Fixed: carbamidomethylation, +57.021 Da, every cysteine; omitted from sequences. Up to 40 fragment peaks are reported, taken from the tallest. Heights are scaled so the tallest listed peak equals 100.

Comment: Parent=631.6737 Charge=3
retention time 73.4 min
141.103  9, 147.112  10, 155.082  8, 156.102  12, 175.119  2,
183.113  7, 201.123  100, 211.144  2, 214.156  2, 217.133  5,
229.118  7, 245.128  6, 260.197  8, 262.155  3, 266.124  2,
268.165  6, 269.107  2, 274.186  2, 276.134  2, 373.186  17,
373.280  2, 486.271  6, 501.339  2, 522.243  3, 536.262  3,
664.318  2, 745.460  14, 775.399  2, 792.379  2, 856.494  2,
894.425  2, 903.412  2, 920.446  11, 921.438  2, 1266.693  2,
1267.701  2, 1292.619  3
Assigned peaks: [(147.112, "y1"), (260.197, "y2"), (373.280, "y3"), (501.339, "y4"), (745.460, "y6"), (1266.693, "y10"), (229.118, "b2"), (856.494, "y7-NH3"), (201.123, "a2"), (155.082, "internal GP"), (211.144, "internal PL"), (217.133, "internal PF-CO"), (245.128, "internal PF"), (266.124, "internal HQ"), (268.165, "internal IGP"), (269.107, "internal MH"), (276.134, "internal FQ"), (373.186, "internal QPF"), (486.271, "internal PFQI"), (522.243, "internal HQQQ"), (1267.701, "y10 13C")]
Rank 1: DIGPLMHQQQPFQILK
Est. probability: 90%
PTMs: none
Calculated mass: 1891.9978 Da
Precursor mass error: +0.8 ppm
Matched intensity: 76%
Cleavages seen: 7 of 15
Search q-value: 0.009
Protein match: 30S ribosomal protein S1 (SAMN04488557_0384, A0A1I7MV01)
Position in protein: 155-170
Residues whose order the peaks leave open: D1-I2, G3-M6, H7-Q10, P11-F12

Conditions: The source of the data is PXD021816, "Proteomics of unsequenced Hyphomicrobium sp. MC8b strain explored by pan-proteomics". The sample analysed here came from Hyphomicrobium sp. MC8b. Recorded for this sample: strain: MC8b; material: cells; medium: mineral minimal medium; time: exponential phase; genome: PRJEB40967. Protease: trypsin. Acquisition was done on Q Exactive HF.